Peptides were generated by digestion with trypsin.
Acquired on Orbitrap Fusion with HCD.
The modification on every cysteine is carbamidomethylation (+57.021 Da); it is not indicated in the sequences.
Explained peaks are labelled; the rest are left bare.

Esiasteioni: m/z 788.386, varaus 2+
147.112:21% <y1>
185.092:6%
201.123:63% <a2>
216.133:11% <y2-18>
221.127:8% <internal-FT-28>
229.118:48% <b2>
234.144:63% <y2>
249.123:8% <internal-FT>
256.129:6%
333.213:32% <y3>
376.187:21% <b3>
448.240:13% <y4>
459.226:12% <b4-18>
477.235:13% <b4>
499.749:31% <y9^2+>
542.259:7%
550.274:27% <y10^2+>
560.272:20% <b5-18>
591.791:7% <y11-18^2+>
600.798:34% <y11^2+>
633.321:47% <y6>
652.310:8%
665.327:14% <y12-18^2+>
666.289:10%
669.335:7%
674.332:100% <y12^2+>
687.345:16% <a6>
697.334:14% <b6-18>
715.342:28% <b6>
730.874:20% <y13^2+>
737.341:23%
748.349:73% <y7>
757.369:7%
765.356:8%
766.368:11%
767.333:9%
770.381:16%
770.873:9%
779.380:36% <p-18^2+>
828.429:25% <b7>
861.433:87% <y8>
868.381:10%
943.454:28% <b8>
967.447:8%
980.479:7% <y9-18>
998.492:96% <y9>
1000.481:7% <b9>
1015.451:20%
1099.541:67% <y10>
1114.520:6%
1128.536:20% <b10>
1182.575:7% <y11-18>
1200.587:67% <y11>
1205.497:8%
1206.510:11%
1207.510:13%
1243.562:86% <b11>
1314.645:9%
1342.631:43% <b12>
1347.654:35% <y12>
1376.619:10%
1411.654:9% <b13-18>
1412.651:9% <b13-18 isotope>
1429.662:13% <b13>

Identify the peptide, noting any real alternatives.
DIFTTHLDGQDVSK
Conf.: near certain

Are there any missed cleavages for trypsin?
Zero.

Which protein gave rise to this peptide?
Uncharacterized protein (FEAC_28590, A0A0D8FT40), residues 163 to 176.

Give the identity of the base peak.
Identity of m/z 674.332: y12^2+ - the last 12 residues (FTTHLDGQDVSK), charge 2+.

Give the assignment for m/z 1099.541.
At m/z 1099.541 the ion is y10, which denotes the last 10 residues (THLDGQDVSK), charge 1+.